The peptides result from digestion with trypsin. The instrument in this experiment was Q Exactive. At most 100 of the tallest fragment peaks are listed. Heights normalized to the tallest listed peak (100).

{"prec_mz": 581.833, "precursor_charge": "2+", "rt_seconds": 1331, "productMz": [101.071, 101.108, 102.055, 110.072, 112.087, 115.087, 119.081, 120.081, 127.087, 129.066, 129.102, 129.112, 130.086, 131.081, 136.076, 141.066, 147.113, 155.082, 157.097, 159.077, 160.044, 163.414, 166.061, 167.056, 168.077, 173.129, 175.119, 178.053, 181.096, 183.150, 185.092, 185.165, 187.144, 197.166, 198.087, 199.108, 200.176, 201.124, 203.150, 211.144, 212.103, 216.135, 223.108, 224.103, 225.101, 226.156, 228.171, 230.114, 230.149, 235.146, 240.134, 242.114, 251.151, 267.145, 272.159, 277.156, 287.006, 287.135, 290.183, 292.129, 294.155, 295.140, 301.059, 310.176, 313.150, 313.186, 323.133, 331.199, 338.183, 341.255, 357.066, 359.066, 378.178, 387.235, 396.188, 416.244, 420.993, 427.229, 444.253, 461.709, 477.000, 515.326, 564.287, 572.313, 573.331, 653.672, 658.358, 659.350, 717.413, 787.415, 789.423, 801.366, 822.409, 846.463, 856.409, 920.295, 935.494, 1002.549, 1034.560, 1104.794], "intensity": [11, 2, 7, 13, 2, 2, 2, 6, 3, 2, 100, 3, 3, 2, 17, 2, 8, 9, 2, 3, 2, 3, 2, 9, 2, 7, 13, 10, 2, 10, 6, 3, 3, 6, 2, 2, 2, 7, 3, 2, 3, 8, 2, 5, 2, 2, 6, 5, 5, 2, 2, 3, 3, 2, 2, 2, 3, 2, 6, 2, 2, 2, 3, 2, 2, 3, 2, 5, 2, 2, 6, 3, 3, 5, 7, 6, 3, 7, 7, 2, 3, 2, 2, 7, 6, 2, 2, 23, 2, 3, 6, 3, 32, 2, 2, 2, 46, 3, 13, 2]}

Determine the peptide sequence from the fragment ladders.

Neutral precursor mass: 1161.651 Da, from m/z 581.833 at charge 2+.

Start at 19.018 (water plus a proton) and follow the y series from the C-terminus:
y1 175.119: +156.101 = R
y(n) 444.253: +269.134 = a gap, left open
y(n) 572.313: +128.060 = Q
y(n) 659.350: +87.037 = S
y(n) 822.409: +163.059 = Y
y(n) 935.494: +113.085 = L/I
y(n) 1034.560: +99.066 = V
MH+ - last y ion: 128.10 = K

Reading from the N-terminal end, the b series starts at a proton (1.007):
b2 228.171: +227.164 = possibly K + V (order not shown)
b3 341.255: +113.084 = L/I

These singly charged ions give only part of the sequence: KVLYSQ(269.134 Da)R. Read L as L or I.

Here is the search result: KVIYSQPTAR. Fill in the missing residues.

PTA accounts for the 269.134 gap (calc. 269.138).
The peptide's calculated mass is 1161.651 Da.

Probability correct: 99%
Interpreted peaks: imm(Q) = 101.071; a1 = 101.108; imm(R-NH3) = 112.087; imm(R) = 129.112; imm(Y) = 136.076; y1 = 175.119; a2 = 200.176; b2-NH3 = 211.144; b2 = 228.171; SQP-H2O internal = 295.140; SQP internal = 313.150; b3 = 341.255; y4-NH3 = 427.229; y4 = 444.253; y5 = 572.313; y6 = 659.350; y7 = 822.409; y8 = 935.494; y9 = 1034.560